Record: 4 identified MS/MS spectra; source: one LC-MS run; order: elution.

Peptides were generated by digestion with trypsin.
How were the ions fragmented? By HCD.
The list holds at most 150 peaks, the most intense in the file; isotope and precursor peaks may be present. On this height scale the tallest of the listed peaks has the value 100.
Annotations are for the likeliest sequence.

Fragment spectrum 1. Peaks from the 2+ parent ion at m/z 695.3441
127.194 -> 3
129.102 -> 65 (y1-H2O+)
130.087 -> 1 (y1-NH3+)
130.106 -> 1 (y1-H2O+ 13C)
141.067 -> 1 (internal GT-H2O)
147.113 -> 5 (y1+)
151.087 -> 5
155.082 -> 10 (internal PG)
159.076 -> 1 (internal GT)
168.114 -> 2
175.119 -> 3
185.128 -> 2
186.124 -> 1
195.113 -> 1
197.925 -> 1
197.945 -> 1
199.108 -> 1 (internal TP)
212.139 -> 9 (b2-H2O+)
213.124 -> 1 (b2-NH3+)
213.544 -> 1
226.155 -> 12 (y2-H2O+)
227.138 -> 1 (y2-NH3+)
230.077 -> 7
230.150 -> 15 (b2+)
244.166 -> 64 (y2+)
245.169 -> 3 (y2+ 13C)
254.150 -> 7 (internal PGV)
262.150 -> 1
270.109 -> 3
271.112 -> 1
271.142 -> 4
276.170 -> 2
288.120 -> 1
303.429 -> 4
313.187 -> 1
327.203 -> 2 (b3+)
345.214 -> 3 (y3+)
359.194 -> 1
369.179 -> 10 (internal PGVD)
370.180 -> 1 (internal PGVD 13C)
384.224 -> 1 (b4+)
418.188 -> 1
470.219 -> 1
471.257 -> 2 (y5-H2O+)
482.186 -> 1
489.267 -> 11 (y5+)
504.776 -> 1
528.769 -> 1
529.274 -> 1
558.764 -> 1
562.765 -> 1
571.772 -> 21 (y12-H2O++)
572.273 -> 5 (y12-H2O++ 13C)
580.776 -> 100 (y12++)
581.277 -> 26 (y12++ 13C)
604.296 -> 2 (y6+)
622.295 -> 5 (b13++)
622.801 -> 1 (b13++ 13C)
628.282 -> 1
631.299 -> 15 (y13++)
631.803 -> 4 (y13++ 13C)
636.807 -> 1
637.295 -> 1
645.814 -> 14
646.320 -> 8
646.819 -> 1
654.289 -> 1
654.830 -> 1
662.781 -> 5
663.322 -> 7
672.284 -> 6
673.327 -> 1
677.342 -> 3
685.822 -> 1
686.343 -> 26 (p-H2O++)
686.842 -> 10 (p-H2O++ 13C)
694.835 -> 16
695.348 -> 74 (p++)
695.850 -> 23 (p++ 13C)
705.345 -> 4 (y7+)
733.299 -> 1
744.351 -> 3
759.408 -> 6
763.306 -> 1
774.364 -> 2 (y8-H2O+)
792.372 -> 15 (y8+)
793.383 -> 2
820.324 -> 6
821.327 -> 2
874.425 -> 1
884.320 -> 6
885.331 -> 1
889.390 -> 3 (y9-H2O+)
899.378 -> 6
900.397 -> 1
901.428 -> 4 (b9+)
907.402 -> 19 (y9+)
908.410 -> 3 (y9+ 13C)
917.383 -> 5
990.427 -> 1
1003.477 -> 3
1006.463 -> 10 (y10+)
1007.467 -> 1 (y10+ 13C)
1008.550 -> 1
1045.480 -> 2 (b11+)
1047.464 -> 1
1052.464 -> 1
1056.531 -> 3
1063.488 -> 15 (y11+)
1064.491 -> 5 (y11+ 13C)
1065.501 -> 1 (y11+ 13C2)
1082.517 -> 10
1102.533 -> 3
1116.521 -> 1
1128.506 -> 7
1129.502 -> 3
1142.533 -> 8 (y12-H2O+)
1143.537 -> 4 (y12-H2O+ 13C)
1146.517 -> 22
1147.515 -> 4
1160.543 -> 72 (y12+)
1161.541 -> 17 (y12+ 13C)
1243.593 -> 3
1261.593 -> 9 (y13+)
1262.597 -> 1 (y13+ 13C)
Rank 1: KTPGVDSTDSGTPK (almost certain)
Formula: C57H96N16O24
Precursor error: -3.4 ppm
Backbone bonds with an ion: 12 of 13
Precursor neutral mass: 1388.674 Da
Order not fixed by the main ion series: S10-G11

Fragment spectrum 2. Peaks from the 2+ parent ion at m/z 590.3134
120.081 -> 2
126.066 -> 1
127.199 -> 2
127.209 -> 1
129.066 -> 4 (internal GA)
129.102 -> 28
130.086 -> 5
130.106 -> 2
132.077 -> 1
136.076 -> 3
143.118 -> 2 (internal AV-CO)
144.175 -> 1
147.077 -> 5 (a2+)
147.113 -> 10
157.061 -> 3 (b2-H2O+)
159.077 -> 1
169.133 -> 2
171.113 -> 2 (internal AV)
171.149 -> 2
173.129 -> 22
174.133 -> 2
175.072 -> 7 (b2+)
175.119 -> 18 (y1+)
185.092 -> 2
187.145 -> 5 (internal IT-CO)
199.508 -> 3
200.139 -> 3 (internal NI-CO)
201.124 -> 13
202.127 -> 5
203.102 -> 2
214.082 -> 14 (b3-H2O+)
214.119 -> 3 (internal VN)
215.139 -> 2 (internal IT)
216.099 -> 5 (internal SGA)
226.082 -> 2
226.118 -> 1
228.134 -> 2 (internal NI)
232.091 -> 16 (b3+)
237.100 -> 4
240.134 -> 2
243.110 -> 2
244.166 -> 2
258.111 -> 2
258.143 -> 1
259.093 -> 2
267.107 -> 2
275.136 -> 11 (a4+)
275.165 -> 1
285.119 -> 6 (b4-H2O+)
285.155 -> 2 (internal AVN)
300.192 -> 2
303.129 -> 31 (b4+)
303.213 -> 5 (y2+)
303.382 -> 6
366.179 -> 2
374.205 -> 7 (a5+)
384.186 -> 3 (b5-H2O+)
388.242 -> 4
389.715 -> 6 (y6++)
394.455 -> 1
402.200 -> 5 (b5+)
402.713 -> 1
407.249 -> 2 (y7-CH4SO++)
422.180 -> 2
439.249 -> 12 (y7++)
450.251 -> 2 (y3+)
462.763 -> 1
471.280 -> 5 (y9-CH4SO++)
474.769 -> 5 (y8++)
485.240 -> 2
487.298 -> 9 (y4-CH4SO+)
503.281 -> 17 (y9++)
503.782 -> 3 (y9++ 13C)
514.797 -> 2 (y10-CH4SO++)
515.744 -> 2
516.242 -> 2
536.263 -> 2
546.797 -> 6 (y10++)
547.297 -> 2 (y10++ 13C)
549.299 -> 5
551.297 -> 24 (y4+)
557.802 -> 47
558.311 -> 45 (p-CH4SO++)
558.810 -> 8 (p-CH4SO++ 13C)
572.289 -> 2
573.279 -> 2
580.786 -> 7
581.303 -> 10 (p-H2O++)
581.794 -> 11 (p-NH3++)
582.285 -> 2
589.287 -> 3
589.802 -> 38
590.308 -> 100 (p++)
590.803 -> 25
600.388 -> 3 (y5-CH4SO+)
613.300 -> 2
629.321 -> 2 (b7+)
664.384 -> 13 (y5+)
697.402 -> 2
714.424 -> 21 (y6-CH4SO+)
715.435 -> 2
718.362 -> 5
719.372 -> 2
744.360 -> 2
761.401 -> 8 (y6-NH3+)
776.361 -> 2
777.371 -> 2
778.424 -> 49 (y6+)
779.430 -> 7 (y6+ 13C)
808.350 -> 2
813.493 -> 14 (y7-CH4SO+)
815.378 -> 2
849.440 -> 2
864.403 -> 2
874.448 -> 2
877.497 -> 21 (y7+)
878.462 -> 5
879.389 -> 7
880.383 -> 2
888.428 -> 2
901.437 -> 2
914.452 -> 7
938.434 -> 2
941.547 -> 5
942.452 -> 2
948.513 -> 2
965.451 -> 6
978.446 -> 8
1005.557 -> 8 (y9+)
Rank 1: SSGAVNITM[Oxidation]KR (almost certain)
Formula: C47H86N16O17S
Precursor error: +3.8 ppm
Backbone bonds with an ion: 10 of 10
Precursor neutral mass: 1178.612 Da
Order not fixed by the main ion series: none

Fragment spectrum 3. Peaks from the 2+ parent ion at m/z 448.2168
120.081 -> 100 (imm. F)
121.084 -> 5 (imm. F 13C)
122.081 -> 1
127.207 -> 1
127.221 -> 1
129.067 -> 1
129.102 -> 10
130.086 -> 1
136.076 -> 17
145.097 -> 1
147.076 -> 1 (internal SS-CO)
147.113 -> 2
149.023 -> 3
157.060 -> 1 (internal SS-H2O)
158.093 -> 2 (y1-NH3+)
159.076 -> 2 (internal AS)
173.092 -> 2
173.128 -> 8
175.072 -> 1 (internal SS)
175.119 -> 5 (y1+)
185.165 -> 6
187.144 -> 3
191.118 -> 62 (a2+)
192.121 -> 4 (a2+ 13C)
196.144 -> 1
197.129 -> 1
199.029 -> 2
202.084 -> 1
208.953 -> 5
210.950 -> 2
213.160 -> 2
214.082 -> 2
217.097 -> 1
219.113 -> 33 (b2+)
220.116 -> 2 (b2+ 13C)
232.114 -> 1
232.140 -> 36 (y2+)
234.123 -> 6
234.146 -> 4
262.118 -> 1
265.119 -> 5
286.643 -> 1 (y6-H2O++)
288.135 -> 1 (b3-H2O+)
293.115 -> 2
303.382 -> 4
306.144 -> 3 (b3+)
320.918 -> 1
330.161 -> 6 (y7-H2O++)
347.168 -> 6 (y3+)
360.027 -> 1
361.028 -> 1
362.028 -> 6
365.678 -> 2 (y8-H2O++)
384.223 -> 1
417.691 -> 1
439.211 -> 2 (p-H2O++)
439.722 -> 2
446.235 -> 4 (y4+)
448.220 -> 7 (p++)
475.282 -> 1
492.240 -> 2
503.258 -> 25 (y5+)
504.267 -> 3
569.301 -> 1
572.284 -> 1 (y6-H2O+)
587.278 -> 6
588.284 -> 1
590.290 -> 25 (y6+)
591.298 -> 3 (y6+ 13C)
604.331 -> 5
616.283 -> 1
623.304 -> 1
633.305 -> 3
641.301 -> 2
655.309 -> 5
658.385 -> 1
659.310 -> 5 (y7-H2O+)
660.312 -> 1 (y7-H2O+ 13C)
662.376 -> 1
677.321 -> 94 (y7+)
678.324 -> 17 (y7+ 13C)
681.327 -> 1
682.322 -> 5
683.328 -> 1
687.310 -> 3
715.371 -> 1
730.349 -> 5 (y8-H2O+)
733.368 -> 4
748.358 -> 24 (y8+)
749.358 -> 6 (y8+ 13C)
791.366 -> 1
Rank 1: FASSGVDGR (almost certain)
Formula: C37H58N12O14
Precursor error: -0.6 ppm
Backbone bonds with an ion: 8 of 8
Precursor neutral mass: 894.419 Da
Order not fixed by the main ion series: none

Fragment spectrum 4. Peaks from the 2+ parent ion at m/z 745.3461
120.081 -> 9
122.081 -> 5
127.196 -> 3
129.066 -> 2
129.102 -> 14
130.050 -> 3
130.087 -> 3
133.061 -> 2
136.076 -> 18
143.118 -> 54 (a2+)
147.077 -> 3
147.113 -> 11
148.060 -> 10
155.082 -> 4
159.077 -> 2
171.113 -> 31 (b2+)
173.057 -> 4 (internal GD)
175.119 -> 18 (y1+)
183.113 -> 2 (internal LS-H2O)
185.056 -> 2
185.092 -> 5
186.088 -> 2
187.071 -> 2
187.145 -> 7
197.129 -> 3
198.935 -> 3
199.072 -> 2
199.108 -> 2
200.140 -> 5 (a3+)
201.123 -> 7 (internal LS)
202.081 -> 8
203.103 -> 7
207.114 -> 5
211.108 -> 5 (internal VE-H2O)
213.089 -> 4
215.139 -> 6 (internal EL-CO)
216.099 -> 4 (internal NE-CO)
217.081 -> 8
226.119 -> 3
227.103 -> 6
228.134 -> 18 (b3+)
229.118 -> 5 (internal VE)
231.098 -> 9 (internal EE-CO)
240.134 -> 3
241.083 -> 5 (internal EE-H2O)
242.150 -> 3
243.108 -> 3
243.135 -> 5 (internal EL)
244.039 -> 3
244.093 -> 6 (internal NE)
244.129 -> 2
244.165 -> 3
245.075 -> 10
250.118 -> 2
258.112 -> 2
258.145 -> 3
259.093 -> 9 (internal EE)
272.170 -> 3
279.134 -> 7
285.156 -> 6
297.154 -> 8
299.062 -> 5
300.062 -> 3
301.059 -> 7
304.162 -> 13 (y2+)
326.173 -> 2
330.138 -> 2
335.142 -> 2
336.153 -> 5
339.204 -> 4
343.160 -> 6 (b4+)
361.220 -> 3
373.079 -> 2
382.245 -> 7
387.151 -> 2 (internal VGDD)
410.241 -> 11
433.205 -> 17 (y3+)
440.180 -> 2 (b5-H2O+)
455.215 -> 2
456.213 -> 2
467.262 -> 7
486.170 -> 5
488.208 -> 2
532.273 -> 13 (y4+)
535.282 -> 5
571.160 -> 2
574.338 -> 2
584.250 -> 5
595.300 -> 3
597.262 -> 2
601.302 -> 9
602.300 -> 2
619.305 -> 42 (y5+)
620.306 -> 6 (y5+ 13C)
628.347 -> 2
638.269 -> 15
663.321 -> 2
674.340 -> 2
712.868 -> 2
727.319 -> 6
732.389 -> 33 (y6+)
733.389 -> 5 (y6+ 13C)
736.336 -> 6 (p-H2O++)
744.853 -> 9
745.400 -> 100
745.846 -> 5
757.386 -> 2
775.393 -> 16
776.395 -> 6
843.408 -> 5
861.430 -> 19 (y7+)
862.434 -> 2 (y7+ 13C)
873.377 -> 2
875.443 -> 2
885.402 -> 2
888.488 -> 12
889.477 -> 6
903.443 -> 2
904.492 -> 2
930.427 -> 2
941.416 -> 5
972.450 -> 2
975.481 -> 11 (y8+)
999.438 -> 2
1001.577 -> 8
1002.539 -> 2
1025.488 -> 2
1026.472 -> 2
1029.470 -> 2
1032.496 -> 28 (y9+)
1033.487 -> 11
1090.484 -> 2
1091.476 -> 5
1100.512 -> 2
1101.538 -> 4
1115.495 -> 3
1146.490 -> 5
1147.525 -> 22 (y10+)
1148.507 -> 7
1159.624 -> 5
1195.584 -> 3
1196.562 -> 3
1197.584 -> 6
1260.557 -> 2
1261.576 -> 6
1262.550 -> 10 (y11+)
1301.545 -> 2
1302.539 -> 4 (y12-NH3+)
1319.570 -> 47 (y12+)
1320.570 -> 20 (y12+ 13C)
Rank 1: AVGDDGNELSVEER (almost certain)
Formula: C59H96N18O27
Precursor error: +5.6 ppm
Backbone bonds with an ion: 12 of 13
Precursor neutral mass: 1488.678 Da
Order not fixed by the main ion series: A1-V2